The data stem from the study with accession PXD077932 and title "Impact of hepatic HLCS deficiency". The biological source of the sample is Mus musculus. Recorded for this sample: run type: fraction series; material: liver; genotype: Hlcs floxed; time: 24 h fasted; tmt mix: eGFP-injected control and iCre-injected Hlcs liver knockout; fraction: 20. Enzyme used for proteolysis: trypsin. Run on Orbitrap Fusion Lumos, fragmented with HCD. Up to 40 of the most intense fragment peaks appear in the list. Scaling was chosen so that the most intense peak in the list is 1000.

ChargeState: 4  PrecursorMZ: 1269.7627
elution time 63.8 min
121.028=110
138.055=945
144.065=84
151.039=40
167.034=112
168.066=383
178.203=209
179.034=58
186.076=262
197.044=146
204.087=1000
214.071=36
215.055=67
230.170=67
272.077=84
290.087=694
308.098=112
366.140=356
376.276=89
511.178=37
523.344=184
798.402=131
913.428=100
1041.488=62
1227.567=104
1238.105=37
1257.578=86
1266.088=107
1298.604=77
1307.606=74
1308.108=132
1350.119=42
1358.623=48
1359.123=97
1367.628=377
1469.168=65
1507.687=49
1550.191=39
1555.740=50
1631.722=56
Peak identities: y1 +K[TMT6plex] 376.28, y2 +F 523.34, y4 +C[Carbamidomethyl]D 798.40, y5 +D 913.43, y6 +Q 1041.49, y7 +W 1227.57, y8 +A 1298.60, y11 +SGL 1555.74, ox HexNAc fragment 138.06, ox HexNAc fragment 144.07, ox HexNAc-2H2O 168.07, ox HexNAc-H2O 186.08, ox HexNAc 204.09, ox NeuGc-H2O 290.09, ox NeuGc 308.10, ox HexHexNAc 366.14, Y0++ 1266.09, Y1++ 1367.63, Y2++ 1469.17, Y3++ 1550.19, intact tag 230.17
Best candidate: [TMT6plex]-EGN[Glycan:HexNAc4Hex5NeuGc3]C[Carbamidomethyl]SAQSGLAWQDC[Carbamidomethyl]DFK[TMT6plex] via the M+1 peak - strong
Modified residues: a TMT 6/10/11-plex tag on the N-terminus, an N-glycan of composition HexNAc4Hex5NeuGc3 on N3, carbamidomethylation on C4, carbamidomethylation on C15 and a TMT 6/10/11-plex tag on K18 | Molecular formula: C196[13C]8H318N34[15N]2O108S2 | Calculated monoisotopic mass: 5074.0149 Da | Intensity explained: 78% | Cleavages seen: 8 of 17 | Taxon: Mus musculus | Observed mass: 5075.022 Da (M+1 peak)